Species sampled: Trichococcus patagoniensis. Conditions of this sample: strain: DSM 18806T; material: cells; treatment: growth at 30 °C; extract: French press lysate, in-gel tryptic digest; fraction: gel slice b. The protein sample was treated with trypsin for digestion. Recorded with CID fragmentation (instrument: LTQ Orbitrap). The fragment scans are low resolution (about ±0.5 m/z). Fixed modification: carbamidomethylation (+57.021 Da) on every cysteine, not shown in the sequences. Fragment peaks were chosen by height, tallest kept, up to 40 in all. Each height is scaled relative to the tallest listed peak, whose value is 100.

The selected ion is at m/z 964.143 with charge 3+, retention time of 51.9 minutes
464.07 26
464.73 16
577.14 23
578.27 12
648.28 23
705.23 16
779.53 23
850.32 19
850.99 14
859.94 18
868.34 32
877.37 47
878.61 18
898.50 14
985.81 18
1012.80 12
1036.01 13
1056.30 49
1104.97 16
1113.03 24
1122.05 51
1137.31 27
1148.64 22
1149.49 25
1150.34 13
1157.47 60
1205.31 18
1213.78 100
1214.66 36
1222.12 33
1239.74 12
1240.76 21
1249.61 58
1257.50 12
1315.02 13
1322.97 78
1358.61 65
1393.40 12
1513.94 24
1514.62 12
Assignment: NLHLNIPIM(ox)SASMDTVTDAAMAIAM(ox)AR
Certainty: moderate, 65%
Runners-up: NLHLNIPIMSASM(ox)DTVTDAAMAIAM(ox)AR (very low, 35%)
Positional isomers that this scan does not fully resolve.
From protein: Inosine-5'-monophosphate dehydrogenase (guaB, A0A2T5IIF9) | Neutral mass: 2889.407 Da
Ions assigned under the best match: y4 at 464.07, y5 at 577.14, y6 at 648.28, y7 at 779.53, y8 at 850.32, y11 at 1137.31, b6 at 705.23, b10 at 1149.49, b16++ at 877.37, b18++ at 985.81, b20++ at 1056.30, b21++ at 1122.05, b22++ at 1157.47, b23++ at 1213.78, b24++ at 1249.61, b25++ at 1322.97, b26++ at 1358.61, b8-NH3 at 898.50, b16-H2O++ at 868.34, b21-H2O++ at 1113.03, b22-H2O++ at 1148.64, b24-H2O++ at 1240.76, b10 13C at 1150.34